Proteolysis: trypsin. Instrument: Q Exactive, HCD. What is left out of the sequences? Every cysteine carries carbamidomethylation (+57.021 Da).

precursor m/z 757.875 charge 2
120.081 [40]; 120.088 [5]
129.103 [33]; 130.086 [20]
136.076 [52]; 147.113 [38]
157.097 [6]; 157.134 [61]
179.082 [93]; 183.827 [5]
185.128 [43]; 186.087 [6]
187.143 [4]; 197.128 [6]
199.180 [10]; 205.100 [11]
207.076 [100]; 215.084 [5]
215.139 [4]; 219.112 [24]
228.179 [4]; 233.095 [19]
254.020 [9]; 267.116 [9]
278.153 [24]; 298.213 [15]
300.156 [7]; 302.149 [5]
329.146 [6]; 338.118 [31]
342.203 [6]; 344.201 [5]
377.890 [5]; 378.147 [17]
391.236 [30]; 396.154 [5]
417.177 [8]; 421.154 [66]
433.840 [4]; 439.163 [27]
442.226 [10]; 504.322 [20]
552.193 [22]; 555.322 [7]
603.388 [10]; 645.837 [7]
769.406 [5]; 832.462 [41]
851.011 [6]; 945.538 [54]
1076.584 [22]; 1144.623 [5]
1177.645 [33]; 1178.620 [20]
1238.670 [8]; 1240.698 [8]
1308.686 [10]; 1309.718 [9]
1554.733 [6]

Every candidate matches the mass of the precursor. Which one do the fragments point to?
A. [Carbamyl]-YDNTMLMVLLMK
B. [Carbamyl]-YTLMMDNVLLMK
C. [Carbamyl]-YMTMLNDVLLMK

Choice C, [Carbamyl]-YMTMLNDVLLMK. Per candidate, the matched b and y ions number 7 for A, 8 for B and 13 for C.

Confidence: 0.90
Peak assignments: 129.103 is y(1)-18, 130.086 is y(1)-17, 136.076 is Imm-Y, 147.113 is y(1), 179.082 is a(1), 205.100 is MT-28 internal, 207.076 is b(1), 215.084 is MT-18 internal, 233.095 is MT internal, 278.153 is y(2), 329.146 is NDV internal, 338.118 is b(2), 391.236 is y(3), 421.154 is b(3)-18, 439.163 is b(3), 442.226 is LNDV internal, 504.322 is y(4), 552.193 is b(4)-18, 603.388 is y(5), 645.837 is y(11)-18^2, 832.462 is y(7), 945.538 is y(8), 1076.584 is y(9), 1177.645 is y(10), 1308.686 is y(11)